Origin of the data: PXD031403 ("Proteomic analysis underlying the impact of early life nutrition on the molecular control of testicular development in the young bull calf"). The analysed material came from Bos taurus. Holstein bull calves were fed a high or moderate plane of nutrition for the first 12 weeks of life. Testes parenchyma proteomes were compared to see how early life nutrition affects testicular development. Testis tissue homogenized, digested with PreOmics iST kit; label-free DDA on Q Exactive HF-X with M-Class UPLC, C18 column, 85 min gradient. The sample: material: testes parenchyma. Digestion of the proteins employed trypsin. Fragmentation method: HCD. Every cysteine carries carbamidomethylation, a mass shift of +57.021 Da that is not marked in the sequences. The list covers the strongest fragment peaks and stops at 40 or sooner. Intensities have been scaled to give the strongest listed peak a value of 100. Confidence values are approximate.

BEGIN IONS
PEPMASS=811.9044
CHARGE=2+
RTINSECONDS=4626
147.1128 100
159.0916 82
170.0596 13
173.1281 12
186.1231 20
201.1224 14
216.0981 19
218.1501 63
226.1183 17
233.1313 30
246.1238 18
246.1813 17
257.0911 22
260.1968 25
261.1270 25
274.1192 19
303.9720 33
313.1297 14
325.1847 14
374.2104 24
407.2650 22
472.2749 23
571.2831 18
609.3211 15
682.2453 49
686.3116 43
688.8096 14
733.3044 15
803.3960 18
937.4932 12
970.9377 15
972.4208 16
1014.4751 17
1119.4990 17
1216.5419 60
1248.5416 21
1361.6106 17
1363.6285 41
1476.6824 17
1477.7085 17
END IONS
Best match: RDELGDQSLSDFLK 0.90
Modified residues: none
Elemental formula: C69H111N19O26
Calculated monoisotopic mass: 1621.7948 Da
Error: -0.3 ppm
Share of listed intensity explained: 37%
Source protein: GTPase, IMAP family member 7 (GIMAP7, Q2KJJ4)
Species: Bos taurus
Order taken from the database: R1-G5, Q7-L9, S10-D11
Assignments:
- y1, 147.1128
- y2, 260.1968
- y3, 407.2650
- b5, 571.2831
- y5, 609.3211
- b6, 686.3116
- prec-NH3++, 803.3960
- y8, 937.4932
- b9, 1014.4751
- b11, 1216.5419
- b12, 1363.6285
- b13, 1476.6824